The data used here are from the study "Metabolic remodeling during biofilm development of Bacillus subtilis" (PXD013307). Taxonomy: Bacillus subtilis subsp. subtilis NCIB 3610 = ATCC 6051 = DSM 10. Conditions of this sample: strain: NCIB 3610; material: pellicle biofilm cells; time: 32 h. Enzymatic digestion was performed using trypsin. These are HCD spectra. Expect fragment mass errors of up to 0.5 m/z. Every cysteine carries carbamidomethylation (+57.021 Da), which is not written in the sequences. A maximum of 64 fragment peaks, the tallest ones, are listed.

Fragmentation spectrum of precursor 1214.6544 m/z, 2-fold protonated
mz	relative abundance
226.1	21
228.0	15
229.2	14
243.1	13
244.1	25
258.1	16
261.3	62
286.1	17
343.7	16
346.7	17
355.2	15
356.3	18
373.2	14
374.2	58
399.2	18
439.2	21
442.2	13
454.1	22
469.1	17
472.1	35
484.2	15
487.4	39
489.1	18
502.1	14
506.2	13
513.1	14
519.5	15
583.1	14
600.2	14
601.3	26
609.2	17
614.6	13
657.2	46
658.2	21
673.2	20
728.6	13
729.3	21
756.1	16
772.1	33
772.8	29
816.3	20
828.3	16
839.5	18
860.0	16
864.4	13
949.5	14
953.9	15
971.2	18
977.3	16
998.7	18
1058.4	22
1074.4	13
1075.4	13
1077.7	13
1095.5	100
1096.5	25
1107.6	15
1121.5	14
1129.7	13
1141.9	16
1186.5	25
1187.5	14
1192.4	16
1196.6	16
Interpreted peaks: [(261.3, "y2"), (374.2, "y3"), (487.4, "y4"), (600.2, "y5"), (657.2, "y6"), (998.7, "y9"), (1095.5, "y10"), (1107.6, "y19++"), (472.1, "b4"), (601.3, "b5"), (729.3, "b6"), (816.3, "b7"), (1058.4, "b9"), (1186.5, "b10"), (243.1, "y2-H2O"), (244.1, "y2-NH3"), (454.1, "b4-H2O"), (772.1, "y7 or b13++"), (658.2, "y6 iso1"), (1096.5, "y10 iso1"), (1187.5, "b10 iso1")]
Proposed sequence: VDKEEQSIEQFPLIDGLIINK (99%)
Modified residues: none
Precursor mass error: +1.9 ppm
Bond coverage: 14 of 20
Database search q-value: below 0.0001
Protein: Uncharacterized protein YwpF (ywpF, P94588)
Taxon: Bacillus subtilis
Measured neutral mass: 2427.294 Da
Residues the ladder does not order: V1-D2, K3-E4, I8-E9, L13-D15, N20-K21